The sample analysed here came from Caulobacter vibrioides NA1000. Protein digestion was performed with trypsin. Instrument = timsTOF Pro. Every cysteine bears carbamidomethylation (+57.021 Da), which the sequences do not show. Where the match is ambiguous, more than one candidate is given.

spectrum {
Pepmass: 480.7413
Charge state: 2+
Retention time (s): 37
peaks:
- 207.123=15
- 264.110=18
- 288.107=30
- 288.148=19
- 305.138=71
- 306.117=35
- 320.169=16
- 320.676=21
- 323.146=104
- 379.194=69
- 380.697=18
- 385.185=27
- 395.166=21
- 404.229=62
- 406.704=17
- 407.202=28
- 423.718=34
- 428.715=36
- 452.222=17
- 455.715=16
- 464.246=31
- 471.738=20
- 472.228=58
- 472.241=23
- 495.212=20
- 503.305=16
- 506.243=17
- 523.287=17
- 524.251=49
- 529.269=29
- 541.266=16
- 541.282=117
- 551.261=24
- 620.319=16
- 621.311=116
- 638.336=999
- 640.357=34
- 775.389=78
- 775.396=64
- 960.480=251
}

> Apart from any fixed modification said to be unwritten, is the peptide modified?
No, none.

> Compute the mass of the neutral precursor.
With 1.00728 as the proton mass, (m/z − 1.00728) × 2 = 959.468 Da.

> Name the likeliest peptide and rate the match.
NAHPHTAGR
Chance of being right: 99%

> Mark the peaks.
305.138	b3-H2O+
306.117	b3-NH3+
323.146	b3+
379.194	y7-H2O++
404.229	y4+
407.202	int. PHTA
423.718	y8++
471.738	prec-H2O++
472.228	prec-NH3++
472.241	prec-H2O++ iso1
524.251	y5-NH3+
541.282	y5+
620.319	y6-H2O+
621.311	y6-NH3+
638.336	y6+
775.396	y7+
960.480	prec+

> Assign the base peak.
The ion observed at m/z 638.336 is y6+. It represents the last 6 residues (PHTAGR), charge 1+.